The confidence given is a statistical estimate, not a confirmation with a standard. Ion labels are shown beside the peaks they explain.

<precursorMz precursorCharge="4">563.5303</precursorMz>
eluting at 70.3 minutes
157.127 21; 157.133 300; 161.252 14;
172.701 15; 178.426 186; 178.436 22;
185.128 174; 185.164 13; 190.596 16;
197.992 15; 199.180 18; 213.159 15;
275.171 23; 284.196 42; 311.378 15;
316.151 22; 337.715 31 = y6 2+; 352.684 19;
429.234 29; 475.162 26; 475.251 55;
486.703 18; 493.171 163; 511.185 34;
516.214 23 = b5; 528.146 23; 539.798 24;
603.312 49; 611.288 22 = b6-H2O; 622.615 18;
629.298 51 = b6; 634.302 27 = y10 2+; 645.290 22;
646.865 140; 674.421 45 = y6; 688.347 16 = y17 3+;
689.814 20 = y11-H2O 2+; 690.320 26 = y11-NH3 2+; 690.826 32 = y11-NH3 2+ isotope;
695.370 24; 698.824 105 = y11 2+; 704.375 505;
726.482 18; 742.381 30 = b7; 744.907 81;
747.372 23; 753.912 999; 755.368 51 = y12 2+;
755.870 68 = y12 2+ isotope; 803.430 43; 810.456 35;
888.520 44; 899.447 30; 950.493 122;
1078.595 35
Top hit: MGPTELLIEMEDW[Dioxidation]KGDKVK
Match probability: 0.20
Close rivals: MGPTELLIEM[Dioxidation]EDWKGDKVK, 0.20

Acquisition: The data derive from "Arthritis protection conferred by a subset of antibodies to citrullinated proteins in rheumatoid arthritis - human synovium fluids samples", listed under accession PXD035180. Sample organism: Homo sapiens. Sample conditions: material: synovial fluid, immunoprecipitated; clinical group: rheumatoid arthritis. The digest was prepared with trypsin. These are HCD spectra acquired on Orbitrap Fusion Lumos.